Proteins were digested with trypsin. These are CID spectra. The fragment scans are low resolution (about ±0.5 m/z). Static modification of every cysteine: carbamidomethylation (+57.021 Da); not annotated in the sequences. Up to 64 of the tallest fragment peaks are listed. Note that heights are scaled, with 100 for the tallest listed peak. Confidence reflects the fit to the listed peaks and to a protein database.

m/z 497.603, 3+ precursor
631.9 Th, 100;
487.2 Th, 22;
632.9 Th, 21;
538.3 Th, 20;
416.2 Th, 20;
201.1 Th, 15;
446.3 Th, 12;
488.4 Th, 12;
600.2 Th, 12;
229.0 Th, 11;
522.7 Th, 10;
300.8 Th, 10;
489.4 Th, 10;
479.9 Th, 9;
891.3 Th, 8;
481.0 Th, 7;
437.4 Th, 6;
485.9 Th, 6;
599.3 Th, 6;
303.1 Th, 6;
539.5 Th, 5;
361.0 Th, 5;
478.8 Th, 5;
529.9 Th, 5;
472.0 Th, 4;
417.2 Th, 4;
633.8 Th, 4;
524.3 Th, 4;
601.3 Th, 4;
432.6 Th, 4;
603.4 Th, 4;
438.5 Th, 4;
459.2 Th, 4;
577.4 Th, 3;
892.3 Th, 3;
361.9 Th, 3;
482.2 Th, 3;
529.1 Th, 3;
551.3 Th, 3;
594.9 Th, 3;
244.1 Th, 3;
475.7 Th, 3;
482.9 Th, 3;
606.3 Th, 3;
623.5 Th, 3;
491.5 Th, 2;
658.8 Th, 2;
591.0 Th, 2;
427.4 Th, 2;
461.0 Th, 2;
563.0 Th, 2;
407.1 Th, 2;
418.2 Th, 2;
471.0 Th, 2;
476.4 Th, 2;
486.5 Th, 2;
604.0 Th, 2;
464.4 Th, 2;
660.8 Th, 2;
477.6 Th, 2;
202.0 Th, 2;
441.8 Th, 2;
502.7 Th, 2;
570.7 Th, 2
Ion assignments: {"303.1": "y2+", "416.2": "y3+", "487.2": "y4+", "600.2": "y5+", "300.8": "y5++", "603.4": "y11++", "631.9": "y12++", "229.0": "b2+", "551.3": "b5+", "891.3": "b9+", "446.3": "b9++", "538.3": "b11++", "658.8": "b13++", "201.1": "a2+", "417.2": "y3+ isotope", "601.3": "y5+ isotope", "892.3": "b9+ isotope"}
Proposed peptide: DLGQDLAGVIAIQR plus a sodium ion in place of a proton (+21.982 Da), site not determined [90%]